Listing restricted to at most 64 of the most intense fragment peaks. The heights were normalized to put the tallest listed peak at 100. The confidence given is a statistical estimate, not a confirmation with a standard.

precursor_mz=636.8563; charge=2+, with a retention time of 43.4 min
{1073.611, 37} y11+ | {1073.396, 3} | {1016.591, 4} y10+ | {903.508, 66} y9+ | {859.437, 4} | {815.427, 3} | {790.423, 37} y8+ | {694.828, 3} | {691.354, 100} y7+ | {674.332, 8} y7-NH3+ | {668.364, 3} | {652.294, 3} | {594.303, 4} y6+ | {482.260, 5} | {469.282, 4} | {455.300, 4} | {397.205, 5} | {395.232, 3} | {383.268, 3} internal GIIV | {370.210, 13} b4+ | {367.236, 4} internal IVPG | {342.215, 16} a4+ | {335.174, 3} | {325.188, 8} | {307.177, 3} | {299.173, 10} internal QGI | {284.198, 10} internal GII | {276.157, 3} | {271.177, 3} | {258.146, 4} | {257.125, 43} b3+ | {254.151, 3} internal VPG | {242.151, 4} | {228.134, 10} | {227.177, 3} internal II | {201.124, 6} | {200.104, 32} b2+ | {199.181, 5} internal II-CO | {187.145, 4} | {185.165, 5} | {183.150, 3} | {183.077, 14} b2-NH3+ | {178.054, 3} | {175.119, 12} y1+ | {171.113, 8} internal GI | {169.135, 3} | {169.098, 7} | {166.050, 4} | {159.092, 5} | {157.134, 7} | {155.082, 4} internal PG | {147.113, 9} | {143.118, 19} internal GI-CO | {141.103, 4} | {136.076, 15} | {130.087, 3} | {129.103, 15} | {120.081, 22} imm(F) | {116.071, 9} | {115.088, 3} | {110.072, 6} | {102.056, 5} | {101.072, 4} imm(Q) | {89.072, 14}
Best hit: AQGIIVPGGFGTR
Confidence: 99%
Mods: none
Chemical formula: C57H93N17O16
Mass error: -0.4 ppm
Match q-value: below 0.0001
Taxon: Gibberella zeae
Measured neutral mass: 1271.698 Da

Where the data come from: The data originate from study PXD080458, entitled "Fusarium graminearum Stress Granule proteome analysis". The origin of the sample is Fusarium graminearum. The study characterises heat shock-induced stress granule-like structures in the wheat pathogen Fusarium graminearum, using purification followed by RNA-seq and proteomics. Proteins in the stress granule-enriched fraction were compared with whole-cell lysate under heat shock to find putative stress granule components, such as the mRNA export factor FgYra1. The protein sample was treated with trypsin for digestion. Measurements were performed with Q Exactive as the instrument.